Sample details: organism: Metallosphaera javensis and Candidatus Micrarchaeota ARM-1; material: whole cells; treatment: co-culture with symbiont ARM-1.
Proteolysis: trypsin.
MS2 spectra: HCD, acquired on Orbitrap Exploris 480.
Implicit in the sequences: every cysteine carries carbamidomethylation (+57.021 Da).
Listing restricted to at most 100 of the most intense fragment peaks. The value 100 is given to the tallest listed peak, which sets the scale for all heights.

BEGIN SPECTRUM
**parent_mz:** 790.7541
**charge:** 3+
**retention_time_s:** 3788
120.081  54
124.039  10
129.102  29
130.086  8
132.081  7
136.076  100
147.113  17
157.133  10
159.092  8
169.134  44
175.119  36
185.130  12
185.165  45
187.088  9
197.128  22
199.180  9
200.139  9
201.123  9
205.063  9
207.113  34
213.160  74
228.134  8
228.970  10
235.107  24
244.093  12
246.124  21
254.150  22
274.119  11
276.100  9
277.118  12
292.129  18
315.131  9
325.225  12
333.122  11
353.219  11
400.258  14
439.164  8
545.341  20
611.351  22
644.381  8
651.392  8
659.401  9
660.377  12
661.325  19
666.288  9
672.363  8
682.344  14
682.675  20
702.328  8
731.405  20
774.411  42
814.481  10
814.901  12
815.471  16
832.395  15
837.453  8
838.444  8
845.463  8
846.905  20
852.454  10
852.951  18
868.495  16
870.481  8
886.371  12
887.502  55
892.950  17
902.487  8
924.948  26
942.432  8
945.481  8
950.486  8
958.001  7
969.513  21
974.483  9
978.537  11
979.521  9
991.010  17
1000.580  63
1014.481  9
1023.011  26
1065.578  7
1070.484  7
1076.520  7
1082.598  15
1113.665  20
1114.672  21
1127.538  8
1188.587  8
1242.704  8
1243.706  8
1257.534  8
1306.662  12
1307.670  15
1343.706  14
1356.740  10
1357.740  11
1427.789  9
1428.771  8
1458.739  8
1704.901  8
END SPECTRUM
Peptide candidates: {"VLIPVGVSM[Oxidation]DGGFLTHSEQIVR": 0.99}
Monoisotopic mass: 2369.2413 Da | Share of listed intensity explained: 30%
Ion assignments:
  213.160 b2+
  120.081 immonium F
  185.165 a2+
  175.119 y1+
  1023.011 y19++
  924.948 y17++
  254.150 PVG internal
  969.513 y8+
  731.405 y6+
  846.905 y15++
  682.675 y19+++ M+1
  892.950 y17-CH4SO++
  991.010 y19-CH4SO++
  1082.598 y9+
  682.344 y19+++
  1343.706 y12+
  814.901 y15-CH4SO++
  353.219 PVGV internal
  974.483 y18++
  672.363 y12++
  1458.739 y13+
  1065.578 y9-NH3+